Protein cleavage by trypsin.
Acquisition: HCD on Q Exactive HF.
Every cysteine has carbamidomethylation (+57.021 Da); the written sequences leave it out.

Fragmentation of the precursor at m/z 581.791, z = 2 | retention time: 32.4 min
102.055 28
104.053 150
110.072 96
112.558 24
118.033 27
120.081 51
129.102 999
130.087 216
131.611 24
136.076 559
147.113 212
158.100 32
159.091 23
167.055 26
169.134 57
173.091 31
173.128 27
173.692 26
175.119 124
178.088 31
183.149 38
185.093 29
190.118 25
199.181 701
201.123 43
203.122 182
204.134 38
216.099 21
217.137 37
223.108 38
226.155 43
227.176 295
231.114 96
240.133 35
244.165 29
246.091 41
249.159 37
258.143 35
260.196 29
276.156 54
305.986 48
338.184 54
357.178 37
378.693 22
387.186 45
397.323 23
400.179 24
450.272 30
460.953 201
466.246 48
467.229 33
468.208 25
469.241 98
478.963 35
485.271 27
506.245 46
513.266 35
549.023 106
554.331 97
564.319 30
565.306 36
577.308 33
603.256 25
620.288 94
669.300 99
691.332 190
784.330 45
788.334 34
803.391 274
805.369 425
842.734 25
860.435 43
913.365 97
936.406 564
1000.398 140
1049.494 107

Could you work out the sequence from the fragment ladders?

The precursor m/z of 581.791 at charge 2+ translates to a neutral mass of 1161.567 Da.

y ladder from the C-terminus, baseline water + proton = 19.018:
y1 147.113: +128.095 = K
y2 276.156: +129.043 = E
y4 506.245: +230.089 = possibly E + T, or M + V
y5 620.288: +114.043 = N
y6 691.332: +71.044 = A
y7 805.369: +114.037 = N
y8 936.406: +131.037 = M
y9 1049.494: +113.088 = L/I
MH+ exceeds the last y ion by 113.08, corresponding to L/I

Partial sequence: LLMNAN[gap 230.089]EK. Mass does not tell L from I, so L stands for either.

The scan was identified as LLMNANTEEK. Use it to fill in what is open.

- TE: calculated 230.090, observed 230.089
Peptide mass: 1161.570 Da (calculated).

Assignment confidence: firm, 99%
Peaks accounted for: {"102.055": "immonium E", "104.053": "immonium M", "129.102": "y1-H2O", "130.087": "y1-NH3", "147.113": "y1", "199.181": "a2", "216.099": "int. NT", "227.176": "b2", "246.091": "int. MN", "258.143": "y2-H2O", "276.156": "y2", "387.186": "y3-H2O", "506.245": "y4", "620.288": "y5", "691.332": "y6", "805.369": "y7", "936.406": "y8", "1049.494": "y9"}